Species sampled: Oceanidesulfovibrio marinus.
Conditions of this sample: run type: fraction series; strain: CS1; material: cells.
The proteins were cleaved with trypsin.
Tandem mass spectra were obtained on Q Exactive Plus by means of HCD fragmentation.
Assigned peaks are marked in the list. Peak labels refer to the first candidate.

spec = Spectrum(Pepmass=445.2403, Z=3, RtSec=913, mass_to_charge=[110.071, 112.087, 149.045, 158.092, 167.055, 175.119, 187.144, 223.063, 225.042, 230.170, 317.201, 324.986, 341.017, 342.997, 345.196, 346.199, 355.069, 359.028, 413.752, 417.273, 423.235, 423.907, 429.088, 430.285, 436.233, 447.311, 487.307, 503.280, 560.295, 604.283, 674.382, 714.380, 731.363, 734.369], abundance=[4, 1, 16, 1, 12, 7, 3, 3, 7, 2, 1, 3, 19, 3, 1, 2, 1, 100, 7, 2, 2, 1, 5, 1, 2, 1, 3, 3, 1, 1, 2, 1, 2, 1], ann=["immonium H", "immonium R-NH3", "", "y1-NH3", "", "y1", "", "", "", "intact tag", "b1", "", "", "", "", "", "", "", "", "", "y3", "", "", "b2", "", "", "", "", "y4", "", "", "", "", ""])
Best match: [TMT6plex]-SLTNEHTFR (0.90)
Elemental formula: C55[13C]4H93N16[15N]O18; Calculated mass: 1332.6989 Da; Share of listed intensity explained: 9%; Bonds covered: 5 of 8; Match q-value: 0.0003; Order taken from the database: T3-E5, T7-F8